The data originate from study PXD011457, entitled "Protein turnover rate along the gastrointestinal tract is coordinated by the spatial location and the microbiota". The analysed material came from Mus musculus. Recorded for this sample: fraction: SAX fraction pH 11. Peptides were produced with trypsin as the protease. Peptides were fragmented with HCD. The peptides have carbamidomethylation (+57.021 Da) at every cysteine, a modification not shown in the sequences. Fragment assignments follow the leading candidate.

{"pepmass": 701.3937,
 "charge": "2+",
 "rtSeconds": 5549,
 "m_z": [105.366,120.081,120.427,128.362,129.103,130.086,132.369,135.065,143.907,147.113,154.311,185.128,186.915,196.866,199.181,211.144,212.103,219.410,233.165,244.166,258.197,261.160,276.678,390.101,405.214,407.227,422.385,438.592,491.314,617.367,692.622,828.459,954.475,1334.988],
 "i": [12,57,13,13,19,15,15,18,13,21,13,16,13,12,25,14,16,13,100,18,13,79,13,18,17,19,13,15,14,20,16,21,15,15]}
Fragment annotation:
y1: 147.113
y2: 244.166
y3: 407.227
y5: 617.367
y7: 828.459
b2: 261.160
y1-H2O: 129.103
y1-NH3: 130.086
a2: 233.165
internal-IA: 185.128
internal-PL: 211.144
internal-PN: 212.103
F immonium: 120.081
What it could be:
- IFIAEPNPLYPK | confident
Modified residues: none
Molecular formula: C69H104N14O17
Calculated mass: 1400.7704 Da
Precursor error: +1.8 ppm
Matched intensity: 57%
Bond coverage: 6 of 11
Organism: Mus musculus
Order not fixed by the main ion series: I1-F2, I3-E5, P6-N7, P8-L9